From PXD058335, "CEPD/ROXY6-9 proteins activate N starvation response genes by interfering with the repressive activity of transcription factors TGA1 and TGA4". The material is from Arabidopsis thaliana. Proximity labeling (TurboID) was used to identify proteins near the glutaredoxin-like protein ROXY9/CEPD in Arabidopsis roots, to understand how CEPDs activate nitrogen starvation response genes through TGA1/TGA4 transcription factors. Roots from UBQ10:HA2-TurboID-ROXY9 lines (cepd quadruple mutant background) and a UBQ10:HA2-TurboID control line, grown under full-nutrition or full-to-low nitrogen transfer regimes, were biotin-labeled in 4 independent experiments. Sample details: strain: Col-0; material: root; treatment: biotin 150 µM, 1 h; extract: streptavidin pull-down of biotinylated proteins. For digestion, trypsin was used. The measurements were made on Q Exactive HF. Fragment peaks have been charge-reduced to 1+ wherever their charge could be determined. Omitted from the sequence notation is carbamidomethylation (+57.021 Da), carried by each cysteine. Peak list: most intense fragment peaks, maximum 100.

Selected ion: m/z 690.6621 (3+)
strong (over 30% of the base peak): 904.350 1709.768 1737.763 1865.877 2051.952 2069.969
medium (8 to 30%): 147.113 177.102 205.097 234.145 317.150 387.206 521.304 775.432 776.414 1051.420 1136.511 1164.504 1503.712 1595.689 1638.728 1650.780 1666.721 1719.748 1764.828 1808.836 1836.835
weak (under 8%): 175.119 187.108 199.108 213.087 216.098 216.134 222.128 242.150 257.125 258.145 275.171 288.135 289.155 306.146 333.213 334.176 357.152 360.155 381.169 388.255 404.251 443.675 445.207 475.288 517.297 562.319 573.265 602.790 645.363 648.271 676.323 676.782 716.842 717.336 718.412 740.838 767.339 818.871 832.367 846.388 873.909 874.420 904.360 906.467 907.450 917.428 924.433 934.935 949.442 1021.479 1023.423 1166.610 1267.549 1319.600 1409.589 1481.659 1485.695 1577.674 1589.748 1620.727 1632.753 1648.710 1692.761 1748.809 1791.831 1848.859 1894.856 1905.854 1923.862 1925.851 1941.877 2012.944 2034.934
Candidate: GFTNFALDFLMGGVSAAVSK plus a calcium ion in place of two protons (+37.947 Da), site not determined (confidence 90%)
Ion assignments: 2069.969 precursor; 1737.763 b17; 1865.877 y18; 1709.768 a17; 904.350 b8; 177.102 a2; 234.145 y2; 1666.721 b16; 1764.828 y17; 1808.836 a18; 1836.835 b18; 1638.728 a16; 1650.780 y16; 1503.712 y15; 147.113 y1; 1136.511 a10; 1164.504 b10; 775.432 y9; 1051.420 b9; 1719.748 b17-H2O; 1595.689 b15; 205.097 b2; 924.433 y18-H2O^2; 1923.862 b19; 906.467 y10; 1905.854 b19-H2O; 216.134 y2-H2O; 2012.944 y19; 1848.859 y18-NH3; 562.319 y6; 1023.423 a9; 1648.710 b16-H2O; 1577.674 b15-H2O; 1409.589 b13; 216.098 int(TN); 1319.600 y13; 306.146 b3; 718.412 y8; 333.213 y3; 716.842 y14^2; 404.251 y4; 475.288 y5; 258.145 int(VSA); 873.909 y17-H2O^2; 288.135 b3-H2O; 242.150 int(AAV); 187.108 int(VS)